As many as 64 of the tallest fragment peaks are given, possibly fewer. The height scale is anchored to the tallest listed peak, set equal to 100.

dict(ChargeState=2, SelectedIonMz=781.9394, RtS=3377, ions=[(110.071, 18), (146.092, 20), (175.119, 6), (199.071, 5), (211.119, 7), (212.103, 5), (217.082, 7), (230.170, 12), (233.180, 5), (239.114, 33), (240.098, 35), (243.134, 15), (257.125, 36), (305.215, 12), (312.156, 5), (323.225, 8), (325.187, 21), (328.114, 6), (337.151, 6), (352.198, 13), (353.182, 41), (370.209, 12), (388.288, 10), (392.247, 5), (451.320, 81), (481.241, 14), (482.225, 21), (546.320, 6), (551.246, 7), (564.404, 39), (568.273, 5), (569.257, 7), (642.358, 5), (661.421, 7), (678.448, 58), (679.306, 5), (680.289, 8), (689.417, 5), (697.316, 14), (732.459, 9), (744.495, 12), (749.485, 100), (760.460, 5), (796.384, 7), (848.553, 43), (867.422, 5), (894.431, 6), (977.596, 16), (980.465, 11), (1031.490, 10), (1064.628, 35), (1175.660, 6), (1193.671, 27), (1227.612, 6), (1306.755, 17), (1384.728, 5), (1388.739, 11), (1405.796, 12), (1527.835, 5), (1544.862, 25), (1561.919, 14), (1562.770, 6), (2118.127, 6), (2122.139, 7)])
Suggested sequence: QQIESEVANLK(+304.21)
Conf.: confident
Modifications: a TMTpro tag on K11
Calculated mass: 1561.8636 Da
Backbone bonds with an ion: 9 of 10
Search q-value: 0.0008
Protein: COP9 signalosome subunit 7A (Cops7a, G3V8Z9)
Position in protein: 226-236
Precursor neutral mass: 1561.864 Da
Order not shown by the fragments: none
Annotated peaks: 749.485 y4 | 451.320 y1 | 678.448 y3 | 848.553 y5 | 353.182 b3-NH3 | 564.404 y2 | 257.125 b2 | 1064.628 y7 | 240.098 b2-NH3 | 239.114 b2-H2O | 1193.671 y8 | 482.225 b4-NH3 | 1306.755 y9 | 977.596 y6 | 243.134 internal IE | 481.241 b4-H2O | 697.316 b6-H2O | 352.198 b3-H2O | 370.209 b3 | 305.215 tag ion | 732.459 y4-NH3 | 796.384 b7-H2O | 217.082 internal ES | 569.257 b5-NH3 | 661.421 y3-NH3 | 1175.660 y8-H2O | 199.071 internal ES-H2O | 568.273 b5-H2O | 867.422 b8-H2O

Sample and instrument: The specimen is from Rattus norvegicus. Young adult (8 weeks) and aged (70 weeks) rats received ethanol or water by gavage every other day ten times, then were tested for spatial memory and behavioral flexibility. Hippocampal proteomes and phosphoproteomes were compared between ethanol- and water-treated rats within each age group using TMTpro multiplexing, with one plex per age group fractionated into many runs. Experimental condition: material: hippocampus; time: young adult (8 weeks old at start); tmt mix: ethanol gavage and water gavage rats; fraction: 11. The sample was digested using trypsin. Measurements were performed with Q Exactive HF as the instrument.